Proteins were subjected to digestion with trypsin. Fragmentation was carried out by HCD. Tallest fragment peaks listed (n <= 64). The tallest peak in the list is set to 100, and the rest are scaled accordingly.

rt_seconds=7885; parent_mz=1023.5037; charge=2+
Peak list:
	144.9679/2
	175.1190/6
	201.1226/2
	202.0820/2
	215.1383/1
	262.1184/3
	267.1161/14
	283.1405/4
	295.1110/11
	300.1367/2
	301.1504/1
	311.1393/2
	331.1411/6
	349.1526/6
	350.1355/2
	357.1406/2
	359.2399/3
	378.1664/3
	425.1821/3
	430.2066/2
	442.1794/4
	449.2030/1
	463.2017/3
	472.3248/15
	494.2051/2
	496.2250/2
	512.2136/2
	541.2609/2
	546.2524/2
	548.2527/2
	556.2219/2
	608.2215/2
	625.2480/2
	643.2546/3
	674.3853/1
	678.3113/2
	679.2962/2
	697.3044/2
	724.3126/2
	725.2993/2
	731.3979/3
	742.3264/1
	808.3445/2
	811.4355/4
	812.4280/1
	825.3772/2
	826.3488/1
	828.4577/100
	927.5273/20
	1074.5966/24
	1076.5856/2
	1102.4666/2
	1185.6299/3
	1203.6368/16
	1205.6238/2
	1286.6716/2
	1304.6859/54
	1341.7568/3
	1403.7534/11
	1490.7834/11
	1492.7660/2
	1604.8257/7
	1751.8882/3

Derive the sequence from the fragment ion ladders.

The neutral mass of the precursor (m/z 1023.5037, 2+) is 2044.993 Da.

y series (read from the C-terminus; start 19.018, water plus a proton):
y1 175.1190: +156.1012 = R
y3 359.2399: +184.1209 = a gap that fits A + L/I (order open)
y4 472.3248: +113.0849 = L/I
y6 674.3853: +202.0605 = a gap that fits A + M, or D + S (order open)
y7 731.3979: +57.0126 = G
y8 828.4577: +97.0598 = P
y9 927.5273: +99.0696 = V
y10 1074.5966: +147.0693 = F
y11 1203.6368: +129.0402 = E
y12 1304.6859: +101.0491 = T
y13 1403.7534: +99.0675 = V
y14 1490.7834: +87.0300 = S
y15 1604.8257: +114.0423 = N
y16 1751.8882: +147.0625 = F
The gap from the last y ion to the whole peptide (MH+) is 294.11, which corresponds to a gap that fits F + M(+15.99), or M + Y (order open)

The b ladder begins at 1.007 (a proton) and is read from the N-terminus:
b2 295.1110: +294.1037 = a gap that fits F + M(+15.99), or M + Y (order open)
b3 442.1794: +147.0684 = F
b4 556.2219: +114.0425 = N
b5 643.2546: +87.0327 = S
b6 742.3264: +99.0718 = V

Together the steps give [gap 294.1037]FNSVTEFVPG[gap 202.0605]L[gap 184.1209]R, with each open stretch written as its mass. I and L are not distinguished.

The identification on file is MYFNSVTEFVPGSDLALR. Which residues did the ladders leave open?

The gap of 294.1037 is MY, calculated 294.104.
The gap of 202.0605 is SD, calculated 202.059.
The gap of 184.1209 is AL, calculated 184.121.
The peptide's calculated mass is 2044.993 Da.

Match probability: 99%
Annotated peaks:
828.4577,y8
1304.6859,y12
1074.5966,y10
927.5273,y9
1203.6368,y11
472.3248,y4
267.1161,a2
1403.7534,y13
295.1110,b2
1490.7834,y14
1604.8257,y15
331.1411,internal FNS-H2O
175.1190,y1
349.1526,internal FNS
442.1794,b3
811.4355,y8-NH3
283.1405,internal NSV-H2O
262.1184,internal FN
425.1821,internal YFN
643.2546,b5
731.3979,y7
378.1664,internal TEF
1185.6299,y11-H2O
359.2399,y3
1751.8882,y16
541.2609,internal PGSDLA
625.2480,b5-H2O
357.1406,internal PGSD
1286.6716,y12-H2O
311.1393,internal YF
556.2219,b4
724.3126,b6-H2O
202.0820,internal NS
725.2993,b6-NH3
512.2136,internal YFNS
201.1226,internal VT
301.1504,internal NSV
674.3853,y6
826.3488,b7-NH3
742.3264,b6